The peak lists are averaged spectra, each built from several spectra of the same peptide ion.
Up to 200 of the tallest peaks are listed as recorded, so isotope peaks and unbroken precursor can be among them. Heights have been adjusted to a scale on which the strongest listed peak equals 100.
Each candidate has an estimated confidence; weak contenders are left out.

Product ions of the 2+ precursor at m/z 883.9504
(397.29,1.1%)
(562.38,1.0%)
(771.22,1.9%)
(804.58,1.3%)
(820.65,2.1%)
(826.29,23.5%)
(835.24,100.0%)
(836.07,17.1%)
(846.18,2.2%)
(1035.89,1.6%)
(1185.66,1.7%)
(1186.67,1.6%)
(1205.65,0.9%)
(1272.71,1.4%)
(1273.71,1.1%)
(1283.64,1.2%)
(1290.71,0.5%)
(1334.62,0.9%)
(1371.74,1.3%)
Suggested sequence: SPLVSPS[Phospho]KSLEEGTKK, probability 35%; SPLVSPSKS[Phospho]LEEGTKK, probability 35%; SPLVSPSKSLEEGT[Phospho]KK, probability 15%
Same sequence; the site is what is uncertain.
Peak labels for the first candidate: {"562.38": "y5", "804.58": "y7", "397.29": "b4", "1205.65": "b11", "1185.66": "y11-98", "1272.71": "y12-98", "1371.74": "y13-98", "835.24": "precursor-98(2+)", "1273.71": "y12-98 13C"}

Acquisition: Sample: Plasmodium falciparum. Fragmentation by CID. The fragment scans are low resolution (about ±0.5 m/z).